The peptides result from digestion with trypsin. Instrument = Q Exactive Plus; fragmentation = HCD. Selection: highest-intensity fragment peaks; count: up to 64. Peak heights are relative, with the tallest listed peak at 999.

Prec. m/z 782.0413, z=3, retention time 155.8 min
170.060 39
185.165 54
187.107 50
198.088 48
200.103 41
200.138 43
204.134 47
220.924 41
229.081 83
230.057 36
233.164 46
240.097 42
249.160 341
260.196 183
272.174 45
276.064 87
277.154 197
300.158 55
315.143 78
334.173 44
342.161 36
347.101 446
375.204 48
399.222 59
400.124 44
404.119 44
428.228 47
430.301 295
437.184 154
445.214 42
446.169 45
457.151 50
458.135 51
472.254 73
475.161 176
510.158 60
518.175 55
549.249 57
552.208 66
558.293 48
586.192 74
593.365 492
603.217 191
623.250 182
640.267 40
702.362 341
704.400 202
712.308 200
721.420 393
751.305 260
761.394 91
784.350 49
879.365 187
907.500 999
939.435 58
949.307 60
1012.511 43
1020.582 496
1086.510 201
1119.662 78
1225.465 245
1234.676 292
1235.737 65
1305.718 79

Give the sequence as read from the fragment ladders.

The uncharged mass of the precursor at m/z 782.0413 (3+) is 2343.102 Da.

y ladder, read from the C-terminal end, beginning with water plus a proton (19.018):
y2 260.196: +241.178 = a mass that would fit K + L/I
y4 430.301: +170.105 = a mass that would fit A + V, or G + L/I
y5 593.365: +163.064 = Y
y6 721.420: +128.055 = Q
y7 907.500: +186.080 = W
y8 1020.582: +113.082 = L/I
y9 1119.662: +99.080 = V
y10 1234.676: +115.014 = D
y11 1305.718: +71.042 = A
Subtract the last y ion from the whole peptide (MH+): 1038.39 = residues not identified by this step

b ions in order from the N-terminus, measured from a proton (1.007):
b2 277.154: +276.147 = a mass that would fit L/I + Y
b3 437.184: +160.030 = C(+57.02)
b4 552.208: +115.024 = D
b5 623.250: +71.042 = A
b6 751.305: +128.055 = Q
b7 879.365: +128.060 = Q
b ion 1225.465: +346.100 = a mass that would fit C(+57.02) + W

Across the two ladders, b 879.365 to the complement of y 1305.718: 160.03 = C(+57.02)

Partial sequence: [gap 276.147]C[+57.0215]DAQQC[+57.0215]ADVLWQY[gap 170.105][gap 241.178]. Any L could be I.

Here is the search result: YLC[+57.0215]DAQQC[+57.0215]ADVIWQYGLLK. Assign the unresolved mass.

276.147: YL, 276.147 by calculation
170.105: GL, 170.106 by calculation
241.178: LK, 241.179 by calculation
Whole peptide: calculated 2343.103 Da, measured 2343.102.

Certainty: firm, 99%
Identified fragments:
int(AQ)	200.103
a(2)	249.160
y(2)	260.196
int(C[+57.0215]D)	276.064
b(2)	277.154
int(WQ)	315.143
int(YGL)	334.173
int(C[+57.0215]DA)	347.101
int(ADVI)	399.222
int(IWQ)	428.228
y(4)	430.301
b(3)	437.184
int(C[+57.0215]ADV)	446.169
int(C[+57.0215]DAQ)	475.161
b(4)	552.208
y(5)	593.365
b(5)	623.250
y(6)-NH3	704.400
y(6)	721.420
b(6)	751.305
b(7)	879.365
y(7)	907.500
y(8)	1020.582
y(9)	1119.662
b(10)	1225.465
y(10)	1234.676
y(11)	1305.718